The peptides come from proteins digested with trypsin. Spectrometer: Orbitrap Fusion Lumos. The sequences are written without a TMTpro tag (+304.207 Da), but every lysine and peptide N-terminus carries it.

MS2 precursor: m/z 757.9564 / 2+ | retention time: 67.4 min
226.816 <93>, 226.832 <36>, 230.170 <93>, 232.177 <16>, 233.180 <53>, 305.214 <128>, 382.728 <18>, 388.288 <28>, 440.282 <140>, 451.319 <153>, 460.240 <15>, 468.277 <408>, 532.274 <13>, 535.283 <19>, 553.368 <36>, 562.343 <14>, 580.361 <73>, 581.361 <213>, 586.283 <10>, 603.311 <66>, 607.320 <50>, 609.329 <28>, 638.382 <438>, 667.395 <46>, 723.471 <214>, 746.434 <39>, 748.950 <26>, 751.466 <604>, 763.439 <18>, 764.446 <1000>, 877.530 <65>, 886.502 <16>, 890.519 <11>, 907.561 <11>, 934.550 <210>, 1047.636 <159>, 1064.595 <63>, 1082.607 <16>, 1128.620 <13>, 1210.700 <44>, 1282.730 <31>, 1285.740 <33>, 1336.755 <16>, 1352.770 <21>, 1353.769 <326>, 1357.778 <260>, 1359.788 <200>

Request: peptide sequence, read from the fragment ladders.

The neutral mass calculated from the precursor m/z 757.9564 and charge 2+ is 1513.898 Da.

y ions, from the C-terminus, starting at water plus a proton (19.018):
y1 451.319: +432.301 = K(+304.21)
y2 580.361: +129.042 = E
y3 667.395: +87.034 = S
y4 764.446: +97.051 = P
y5 877.530: +113.084 = L/I
y6 934.550: +57.020 = G
y7 1047.636: +113.086 = L/I
End of the y ladder to MH+: 467.27 = Y with the terminal +304.21

b ladder from the N-terminus, baseline proton = 1.007:
b1 468.277: +467.270 = Y with the terminal +304.21
b2 581.361: +113.084 = L/I
b3 638.382: +57.021 = G
b4 751.466: +113.084 = L/I
b(n) 1064.595: +313.129 = a gap of unknown composition
What remains between the final b ion and the whole peptide (MH+, less water)? 432.30 = K(+304.21)

This spectrum was matched to YLGLPSEK, which has a computed mass of 1513.900 Da. The masses do not tell L from I, so that choice is not read from the ladders.

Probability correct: 99%
Fragment ions: {"305.214": "cleaved tag", "382.728": "y4²⁺", "440.282": "a1", "451.319": "y1", "468.277": "b1", "553.368": "a2", "580.361": "y2", "581.361": "b2", "638.382": "b3", "667.395": "y3", "723.471": "a4", "746.434": "y4-H2O", "748.950": "prec-H2O²⁺", "751.466": "b4", "764.446": "y4", "877.530": "y5", "934.550": "y6", "1047.636": "y7", "1064.595": "b7"}